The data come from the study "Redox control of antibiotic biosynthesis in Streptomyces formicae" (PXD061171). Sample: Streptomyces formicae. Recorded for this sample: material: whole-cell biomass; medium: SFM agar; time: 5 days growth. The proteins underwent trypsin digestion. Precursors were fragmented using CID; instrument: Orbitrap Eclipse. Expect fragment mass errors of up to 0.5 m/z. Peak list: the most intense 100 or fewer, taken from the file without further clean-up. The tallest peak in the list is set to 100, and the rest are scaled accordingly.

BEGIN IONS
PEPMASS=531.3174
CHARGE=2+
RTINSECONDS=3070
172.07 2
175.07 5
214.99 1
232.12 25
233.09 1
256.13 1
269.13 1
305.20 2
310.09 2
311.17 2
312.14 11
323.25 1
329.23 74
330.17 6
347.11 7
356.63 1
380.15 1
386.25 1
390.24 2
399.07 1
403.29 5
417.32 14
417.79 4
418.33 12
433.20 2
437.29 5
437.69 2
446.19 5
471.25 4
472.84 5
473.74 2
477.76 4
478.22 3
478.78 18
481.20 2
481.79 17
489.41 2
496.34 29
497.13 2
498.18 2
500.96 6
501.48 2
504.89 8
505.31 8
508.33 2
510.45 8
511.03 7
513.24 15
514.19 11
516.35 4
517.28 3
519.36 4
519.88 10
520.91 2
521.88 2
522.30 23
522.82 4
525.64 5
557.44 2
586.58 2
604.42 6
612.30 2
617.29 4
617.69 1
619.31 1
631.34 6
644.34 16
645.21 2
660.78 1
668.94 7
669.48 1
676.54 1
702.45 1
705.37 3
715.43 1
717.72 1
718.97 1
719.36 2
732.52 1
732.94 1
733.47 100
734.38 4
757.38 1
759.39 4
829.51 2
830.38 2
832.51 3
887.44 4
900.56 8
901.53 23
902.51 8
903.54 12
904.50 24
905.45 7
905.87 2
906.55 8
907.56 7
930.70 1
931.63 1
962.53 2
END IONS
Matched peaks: y1 = 175.07, y2 = 232.12, y3 = 329.23, y6 = 644.34, b1 = 418.33, b2 = 505.31, b3 = 604.42, b4 = 733.47, b6 = 887.44, y3-H2O = 311.17, y3-NH3 = 312.14, p-H2O++ = 522.30, y6 M+1 = 645.21, b4 M+1 = 734.38
Proposed sequence: (tmtpro)-ISVEPGR
Match probability: 98%
Modified residues: a TMTpro tag on the N-terminus | Molecular formula: C40[13C]7H81N11[15N]2O14 | Intensity explained: 42% | Organism: Streptomyces formicae | Precursor neutral mass: 1060.620 Da